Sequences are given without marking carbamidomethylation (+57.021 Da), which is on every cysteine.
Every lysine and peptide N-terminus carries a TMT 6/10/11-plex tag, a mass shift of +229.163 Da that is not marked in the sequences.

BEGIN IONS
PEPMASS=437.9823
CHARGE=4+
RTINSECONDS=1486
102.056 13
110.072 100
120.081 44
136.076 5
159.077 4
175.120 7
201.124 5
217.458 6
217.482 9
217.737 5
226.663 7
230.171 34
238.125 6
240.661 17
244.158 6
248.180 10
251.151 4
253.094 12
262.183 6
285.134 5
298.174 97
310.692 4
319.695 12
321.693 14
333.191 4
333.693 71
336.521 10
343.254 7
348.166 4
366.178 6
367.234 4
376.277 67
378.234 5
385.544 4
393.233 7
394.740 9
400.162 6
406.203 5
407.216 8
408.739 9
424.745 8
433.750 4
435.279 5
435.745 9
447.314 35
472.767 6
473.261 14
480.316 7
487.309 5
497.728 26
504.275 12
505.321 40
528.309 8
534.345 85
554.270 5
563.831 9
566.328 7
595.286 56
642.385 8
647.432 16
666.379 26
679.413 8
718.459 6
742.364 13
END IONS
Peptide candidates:
#1 YSDFHDLHEK (99%)
Modifications: only the fixed ones; Elemental formula: C74[13C]8H119N17[15N]2O23; Bond coverage: 8 of 9; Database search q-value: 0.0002; Stretches of unproven order: S2-D3
Fragment annotation: 110.07 [imm(H)] | 376.28 [y1] | 595.29 [b3] | 120.08 [imm(F)] | 505.32 [y2] | 230.17 [intact tag] | 497.73 [b6^2] | 321.69 [y3^2] | 742.36 [b4] | 102.06 [imm(E)] | 253.09 [int. HD] | 504.28 [y6^2] | 336.52 [y6^3] | 435.75 [y5^2] | 642.39 [y3] | 393.23 [b1] | 366.18 [int. HDL] | 244.16 [y2-H2O^2] | 400.16 [int. DFH] | 285.13 [int. FH] | 554.27 [b7^2] | 378.23 [y4^2] | 487.31 [y2-H2O] | 136.08 [imm(Y)] | 251.15 [int. LH] | 385.54 [y7^3]

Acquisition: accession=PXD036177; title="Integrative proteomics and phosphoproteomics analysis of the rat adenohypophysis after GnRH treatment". Sample species: Rattus norvegicus. Sample conditions: material: adenohypophysis; multiplexed conditions: negative control and GnRH (gonadorelin) treated. Proteolytic enzyme: trypsin. The fragmentation method was HCD, and the measurements were made on Q Exactive HF.